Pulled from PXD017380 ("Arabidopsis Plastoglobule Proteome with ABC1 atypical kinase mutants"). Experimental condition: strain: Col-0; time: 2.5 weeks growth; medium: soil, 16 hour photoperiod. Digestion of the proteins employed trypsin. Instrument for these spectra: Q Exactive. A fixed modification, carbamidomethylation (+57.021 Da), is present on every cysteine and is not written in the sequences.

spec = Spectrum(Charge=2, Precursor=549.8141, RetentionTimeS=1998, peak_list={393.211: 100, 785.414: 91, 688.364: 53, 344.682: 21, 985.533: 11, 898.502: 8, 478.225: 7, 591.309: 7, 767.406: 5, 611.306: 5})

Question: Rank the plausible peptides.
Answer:
1. LSLPPLTSDR (0.99)

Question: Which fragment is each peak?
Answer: 344.682 = y6^2, 393.211 = y7^2, 478.225 = y4, 591.309 = y5, 611.306 = internal-PPLTSD, 688.364 = y6, 767.406 = y7-H2O, 785.414 = y7, 898.502 = y8, 985.533 = y9

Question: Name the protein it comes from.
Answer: Ribosome-recycling factor, chloroplastic (RRF, Q9M1X0), residues 190 to 199; number of other genes with the same peptide: 2.

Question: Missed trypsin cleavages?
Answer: Missed cleavages: none.

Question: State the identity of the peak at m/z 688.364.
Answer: What appears at m/z 688.364 is y6, namely the last 6 residues (PLTSDR), charge 1+.